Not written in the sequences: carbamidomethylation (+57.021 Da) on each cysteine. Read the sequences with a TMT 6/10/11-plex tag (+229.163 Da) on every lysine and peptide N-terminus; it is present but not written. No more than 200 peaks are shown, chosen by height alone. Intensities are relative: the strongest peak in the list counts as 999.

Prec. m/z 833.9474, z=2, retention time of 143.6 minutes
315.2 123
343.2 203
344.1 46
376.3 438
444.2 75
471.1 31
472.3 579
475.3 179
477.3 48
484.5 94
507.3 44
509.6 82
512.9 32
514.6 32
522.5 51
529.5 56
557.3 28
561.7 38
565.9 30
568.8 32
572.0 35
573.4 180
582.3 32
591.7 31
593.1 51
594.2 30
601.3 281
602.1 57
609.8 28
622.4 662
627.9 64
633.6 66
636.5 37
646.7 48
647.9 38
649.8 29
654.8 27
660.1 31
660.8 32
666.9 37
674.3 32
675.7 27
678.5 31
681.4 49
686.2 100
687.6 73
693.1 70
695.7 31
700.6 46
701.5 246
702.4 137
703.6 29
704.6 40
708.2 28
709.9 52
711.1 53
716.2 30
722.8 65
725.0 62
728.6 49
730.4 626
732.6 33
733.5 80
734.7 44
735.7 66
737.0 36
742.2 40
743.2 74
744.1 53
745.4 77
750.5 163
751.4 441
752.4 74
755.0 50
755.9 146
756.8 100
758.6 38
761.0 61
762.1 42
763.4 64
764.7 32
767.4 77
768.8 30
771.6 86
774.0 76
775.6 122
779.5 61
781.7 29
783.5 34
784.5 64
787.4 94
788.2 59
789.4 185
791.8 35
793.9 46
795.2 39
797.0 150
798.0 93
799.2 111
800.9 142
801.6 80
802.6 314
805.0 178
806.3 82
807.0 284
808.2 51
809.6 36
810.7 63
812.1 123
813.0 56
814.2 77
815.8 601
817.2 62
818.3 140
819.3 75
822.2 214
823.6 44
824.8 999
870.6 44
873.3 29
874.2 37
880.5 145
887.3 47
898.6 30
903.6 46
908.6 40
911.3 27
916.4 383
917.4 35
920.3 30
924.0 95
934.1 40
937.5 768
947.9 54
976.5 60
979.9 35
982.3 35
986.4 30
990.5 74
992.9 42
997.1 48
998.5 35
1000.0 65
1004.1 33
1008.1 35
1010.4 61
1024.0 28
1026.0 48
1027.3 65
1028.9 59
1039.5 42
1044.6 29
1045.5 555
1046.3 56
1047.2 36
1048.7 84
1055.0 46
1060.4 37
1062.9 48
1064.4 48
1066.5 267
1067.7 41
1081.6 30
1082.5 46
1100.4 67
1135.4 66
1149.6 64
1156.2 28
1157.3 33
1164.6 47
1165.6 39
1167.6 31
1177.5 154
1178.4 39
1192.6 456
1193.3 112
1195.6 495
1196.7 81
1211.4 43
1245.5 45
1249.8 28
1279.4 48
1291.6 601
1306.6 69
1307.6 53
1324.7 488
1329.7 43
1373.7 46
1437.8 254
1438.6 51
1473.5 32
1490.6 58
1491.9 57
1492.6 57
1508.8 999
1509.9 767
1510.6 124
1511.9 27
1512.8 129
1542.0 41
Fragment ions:
y(1) +K	376.3
y(2) +V	475.3
y(3) +F	622.4
y(4) +E	751.4
y(5) +E	880.5
y(6) +G	937.5
y(7) +E	1066.5
y(8) +E	1195.6
y(9) +E	1324.7
b(1) +L	343.2
b(2) +E	472.3
b(3) +E	601.3
b(4) +E	730.4
b(5) +G	787.4
b(6) +E	916.4
b(7) +E	1045.5
b(8) +F	1192.6
b(9) +V	1291.6
y(4)-H2O	733.5
y(8)-H2O	1177.5
y(9)-H2O	1306.6
a(1)	315.2
a(3)	573.4
precursor-H2O++	824.8
b(3) isotope	602.1
y(4)-H2O isotope	734.7
y(4) isotope	752.4
b(5) isotope	788.2
b(6) isotope	917.4
b(7) isotope	1046.3
y(8)-H2O isotope	1178.4
y(8) isotope	1196.7
Match: LEEEGEEFVK
Estimated probability: 99%
Calculated mass: 1665.8867 Da
Precursor mass error: -3.9 ppm
Share of listed intensity explained: 43%
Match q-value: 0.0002
Observed mass: 1665.880 Da
Residues the ladder does not order: none

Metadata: The biological source of the sample is Rattus norvegicus. Sample conditions: strain: Han Wistar (RjHan:WI); time: 12 weeks on diet; diet: CDAA and CSAA animals mixed in one TMT plex. The peptides result from digestion with trypsin. Recorded with CID fragmentation (instrument: Orbitrap Fusion Lumos). Expect fragment mass errors of up to 0.5 m/z.